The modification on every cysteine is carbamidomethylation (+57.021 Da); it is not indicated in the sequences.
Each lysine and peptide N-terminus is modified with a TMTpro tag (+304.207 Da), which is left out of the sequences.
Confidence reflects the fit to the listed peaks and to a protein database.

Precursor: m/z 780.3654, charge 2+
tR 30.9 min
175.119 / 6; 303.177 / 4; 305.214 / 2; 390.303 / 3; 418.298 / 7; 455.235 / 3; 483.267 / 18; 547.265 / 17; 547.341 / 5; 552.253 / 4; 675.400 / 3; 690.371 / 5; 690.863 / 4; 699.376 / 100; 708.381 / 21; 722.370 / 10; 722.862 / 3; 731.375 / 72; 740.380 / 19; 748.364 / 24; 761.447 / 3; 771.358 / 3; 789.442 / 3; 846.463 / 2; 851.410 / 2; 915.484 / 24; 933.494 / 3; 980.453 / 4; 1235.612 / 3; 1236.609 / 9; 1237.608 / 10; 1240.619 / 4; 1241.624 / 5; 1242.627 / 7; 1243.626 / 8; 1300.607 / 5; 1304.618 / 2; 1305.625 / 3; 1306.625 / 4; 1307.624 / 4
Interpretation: LEQNGS[+79.9663]PM[+15.9949]GAR
Match probability: 99%
PTMs: phosphorylation on S6 and oxidation on M8 | Elemental formula: C54[13C]7H104N17[15N]2O24PS | Explained intensity: 45% | Backbone bonds with an ion: 8 of 10 | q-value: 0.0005 | From protein: DNA-binding protein SATB2 (SATB2, Q9UPW6) | Taxon: Homo sapiens | Stretches of unproven order: P7-M8, G9-A10
Marked peaks: y1 = 175.119 | y3 = 303.177 | y5 = 547.265 | b1 = 418.298 | b2 = 547.341 | b3 = 675.400 | b4 = 789.442 | b5 = 846.463 | y5-CH4SO = 483.267 | b6-H3PO4 = 915.484 | a1 = 390.303 | a4 = 761.447 | precursor-H3PO4++ = 731.375 | precursor-CH4SO++ = 748.364 | precursor-H2O++ = 771.358 | intact tag = 305.214

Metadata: In terms of species, the sample is from Homo sapiens. Sample details: run type: fraction series; extract: Fe-NTA phosphopeptide enrichment; fraction: 23. The peptides result from digestion with trypsin. Mass spectrometer: Orbitrap Ascend. Fragmentation method: HCD.